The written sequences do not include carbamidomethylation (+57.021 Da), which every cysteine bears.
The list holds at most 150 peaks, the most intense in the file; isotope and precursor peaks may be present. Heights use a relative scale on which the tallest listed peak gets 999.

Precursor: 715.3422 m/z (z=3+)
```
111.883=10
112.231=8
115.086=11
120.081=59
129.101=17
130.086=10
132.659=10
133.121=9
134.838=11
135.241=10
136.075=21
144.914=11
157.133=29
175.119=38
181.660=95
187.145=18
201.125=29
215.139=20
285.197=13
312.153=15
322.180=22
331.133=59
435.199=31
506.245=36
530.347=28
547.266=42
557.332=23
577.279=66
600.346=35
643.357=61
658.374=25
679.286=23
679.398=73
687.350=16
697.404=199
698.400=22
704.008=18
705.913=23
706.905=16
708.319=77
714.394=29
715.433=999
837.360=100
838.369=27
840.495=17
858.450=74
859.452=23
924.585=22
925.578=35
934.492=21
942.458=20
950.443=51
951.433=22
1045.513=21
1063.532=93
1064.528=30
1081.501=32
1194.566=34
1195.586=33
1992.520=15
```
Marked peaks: 120.08 imm F, 129.10 y1-H2O, 130.09 y1-NH3, 201.13 y2-NH3, 435.20 y4, 506.25 y5, 557.33 b5, 577.28 y6, 658.37 b6, 708.32 y7, 837.36 y8, 838.37 y8 isotope, 934.49 b8, 950.44 y9, 1045.51 b9-H2O, 1063.53 b9, 1064.53 b9 isotope, 1081.50 y10, 1194.57 b10
Ranked matches:
1. KLDTVTFEEMLEMAACGAK (prob. 99%)
Calculated monoisotopic mass: 2142.9999 Da; Precursor error: +2.2 ppm; Intensity explained: 26%; Bond coverage: 10 of 18; Protein: Aspartokinase (ask, P9WPX3); Position in protein: 192-210; Order not fixed by the main ion series: K1-V5, F7-E8, C16-K19

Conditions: Taxon: Mycobacterium tuberculosis H37Rv. Enzyme used for proteolysis: trypsin. Data acquired on Orbitrap Eclipse.